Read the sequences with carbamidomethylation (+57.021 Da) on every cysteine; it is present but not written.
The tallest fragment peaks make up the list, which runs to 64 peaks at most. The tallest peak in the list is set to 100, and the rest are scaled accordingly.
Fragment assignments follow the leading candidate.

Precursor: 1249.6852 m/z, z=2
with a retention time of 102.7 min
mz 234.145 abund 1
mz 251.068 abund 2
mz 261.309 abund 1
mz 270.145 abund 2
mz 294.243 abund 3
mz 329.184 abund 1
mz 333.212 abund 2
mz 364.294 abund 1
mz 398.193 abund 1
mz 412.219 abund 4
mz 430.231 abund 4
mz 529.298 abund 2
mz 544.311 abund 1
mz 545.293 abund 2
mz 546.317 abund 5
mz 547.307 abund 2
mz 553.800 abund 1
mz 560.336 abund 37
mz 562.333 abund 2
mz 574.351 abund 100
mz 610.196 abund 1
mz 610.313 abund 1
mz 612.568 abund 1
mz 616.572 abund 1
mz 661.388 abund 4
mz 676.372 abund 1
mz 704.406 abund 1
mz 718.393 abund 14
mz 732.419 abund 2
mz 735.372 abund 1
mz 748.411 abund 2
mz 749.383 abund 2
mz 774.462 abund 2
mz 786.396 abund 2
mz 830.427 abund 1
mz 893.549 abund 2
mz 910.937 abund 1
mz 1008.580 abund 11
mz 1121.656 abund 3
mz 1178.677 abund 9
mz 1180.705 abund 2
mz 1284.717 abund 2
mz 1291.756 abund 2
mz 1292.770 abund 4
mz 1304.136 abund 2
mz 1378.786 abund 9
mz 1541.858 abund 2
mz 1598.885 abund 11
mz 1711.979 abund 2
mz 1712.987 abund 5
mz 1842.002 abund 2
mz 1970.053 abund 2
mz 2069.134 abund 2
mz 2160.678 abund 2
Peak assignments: 234.145 y2; 333.212 y3; 560.336 y5; 661.388 y6; 774.462 y7; 1008.580 y9; 1121.656 y10; 1178.677 y11; 1291.756 y12; 1378.786 y13; 1541.858 y14; 1598.885 y15; 1711.979 y16; 430.231 b5; 529.298 b6; 786.396 b8; 270.145 b3-H2O; 412.219 b5-H2O; 329.184 internal-LTN; 1292.770 y12 isotope; 1712.987 y16 isotope
Match: SSLAAVQELGYSLGISFLTNIVSK isolated at M+1
How sure: probable
Lower-ranked matches: none found
Modifications: none; Formula: C113H185N27O36; Calculated monoisotopic mass: 2496.3476 Da; Matched intensity: 42%

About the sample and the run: Sample origin: Homo sapiens. Recorded for this sample: strain: U2OS; treatment: untreated; time: 0 h; extract: His10-SUMO-2 conjugate purification (denaturing). Proteins were cut into peptides with trypsin. The technique used to fragment the peptides was HCD.